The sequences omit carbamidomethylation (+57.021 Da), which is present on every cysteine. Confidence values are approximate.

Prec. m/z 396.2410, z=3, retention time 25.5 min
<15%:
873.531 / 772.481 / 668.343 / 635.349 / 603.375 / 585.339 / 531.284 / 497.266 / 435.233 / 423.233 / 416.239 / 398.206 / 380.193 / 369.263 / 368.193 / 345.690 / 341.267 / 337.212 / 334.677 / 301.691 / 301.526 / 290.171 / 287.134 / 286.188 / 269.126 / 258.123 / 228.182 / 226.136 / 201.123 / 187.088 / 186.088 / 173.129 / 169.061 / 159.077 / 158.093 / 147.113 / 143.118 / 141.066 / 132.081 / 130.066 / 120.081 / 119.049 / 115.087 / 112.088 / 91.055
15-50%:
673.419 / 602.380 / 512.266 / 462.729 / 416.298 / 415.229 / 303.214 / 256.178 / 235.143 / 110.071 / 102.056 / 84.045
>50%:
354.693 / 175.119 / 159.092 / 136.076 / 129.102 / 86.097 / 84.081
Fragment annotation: 84.045 -> Imm-Q-NH3 | 84.081 -> Imm-K-NH3 | 86.097 -> Imm-L/I | 112.088 -> Imm-R-NH3 | 158.093 -> y1-NH3 | 159.092 -> Imm-W | 175.119 -> y1 | 269.126 -> GQT-H2O internal | 286.188 -> a3 | 287.134 -> GQT internal | 301.691 -> y4++ | 303.214 -> y2 | 337.212 -> y5++ | 398.206 -> b4-NH3 | 415.229 -> b4 | 416.298 -> y3 | 497.266 -> b5-NH3 | 585.339 -> b6 | 602.380 -> y4 | 673.419 -> y5 | 772.481 -> y6 | 873.531 -> y7
Sequence: KGQTVAWIKR
P(correct): 99%
Alternative assignments: none
Calculated mass: 1185.6982 Da
Precursor mass error: +2.5 ppm
Matched intensity: 47%
Taxon: Streptomyces peucetius

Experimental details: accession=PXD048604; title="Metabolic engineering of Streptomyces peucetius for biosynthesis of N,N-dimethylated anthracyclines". The sample was sourced from Streptomyces peucetius subsp. caesius. Proteins were subjected to digestion with trypsin. Precursors were fragmented using HCD; instrument: Q Exactive HF.